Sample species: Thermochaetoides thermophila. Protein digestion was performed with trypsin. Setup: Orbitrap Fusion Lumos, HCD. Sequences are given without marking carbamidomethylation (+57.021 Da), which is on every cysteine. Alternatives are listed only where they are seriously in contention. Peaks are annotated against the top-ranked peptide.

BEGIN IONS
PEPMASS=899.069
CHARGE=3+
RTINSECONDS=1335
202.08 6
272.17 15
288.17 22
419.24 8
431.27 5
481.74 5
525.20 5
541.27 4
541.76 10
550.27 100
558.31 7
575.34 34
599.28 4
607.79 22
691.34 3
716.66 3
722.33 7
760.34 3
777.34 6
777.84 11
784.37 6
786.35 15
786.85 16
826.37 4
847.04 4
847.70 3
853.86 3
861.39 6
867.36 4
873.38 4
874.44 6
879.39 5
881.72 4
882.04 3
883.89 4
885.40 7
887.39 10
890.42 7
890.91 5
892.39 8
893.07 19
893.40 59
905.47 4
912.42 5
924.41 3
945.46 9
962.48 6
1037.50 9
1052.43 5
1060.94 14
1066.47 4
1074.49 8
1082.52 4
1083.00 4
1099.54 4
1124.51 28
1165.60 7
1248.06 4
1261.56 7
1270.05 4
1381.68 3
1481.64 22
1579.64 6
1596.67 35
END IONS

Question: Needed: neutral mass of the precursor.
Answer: Using (m/z − 1.00728) × 3, the mass is 2694.185 Da.

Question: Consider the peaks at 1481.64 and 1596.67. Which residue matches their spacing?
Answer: Subtraction gives 115.03, which matches the residue mass of aspartate (D) (115.03).

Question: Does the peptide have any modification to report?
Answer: None to report.

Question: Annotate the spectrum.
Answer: 272.17 -> y(2) +PR; 575.34 -> y(4) +FR; 288.17 -> y(4)++; 905.47 -> y(7) +SQD; 962.48 -> y(8) +G; 481.74 -> y(8)++; 1099.54 -> y(9) +H; 550.27 -> y(9)++; 607.79 -> y(10)++ +D; 722.33 -> y(12)++ +ND; 786.35 -> y(13)++ +Q; 892.39 -> y(15)++ +PD; 1083.00 -> y(18)++ +PQR; 202.08 -> b(2) +NS; 912.42 -> b(8); 1124.51 -> b(10) +PD; 1481.64 -> b(13) +QND; 1596.67 -> b(14) +D; 867.36 -> b(15)++ +H; 1060.94 -> b(19)++; 558.31 -> y(4)-NH3; 945.46 -> y(8)-NH3; 1082.52 -> y(9)-NH3; 541.27 -> y(9)-H2O++; 541.76 -> y(9)-NH3++; 599.28 -> y(10)-NH3++; 777.34 -> y(13)-H2O++; 777.84 -> y(13)-NH3++; 883.89 -> y(15)-NH3++; 1074.49 -> y(18)-NH3++; 1579.64 -> b(14)-NH3; 1052.43 -> b(19)-NH3++; 893.07 -> precursor-H2O+++; 893.40 -> precursor-NH3+++; 786.85 -> y(13)++ iso1

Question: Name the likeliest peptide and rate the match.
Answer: NSTNNPQRPDQNDDHGSQDFRPR, high

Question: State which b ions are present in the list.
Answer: b2, b8, b10, b13, b14, b15 and b19.

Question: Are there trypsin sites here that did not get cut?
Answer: No, none.

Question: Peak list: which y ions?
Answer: y2, y4, y7, y8, y9, y10, y12, y13, y15 and y18.

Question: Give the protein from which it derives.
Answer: Mitochondrial respiratory chain complexes assembly protein rca1-like protein (CTHT_0029080, G0S820, Chaetomium thermophilum), residues 47 to 69.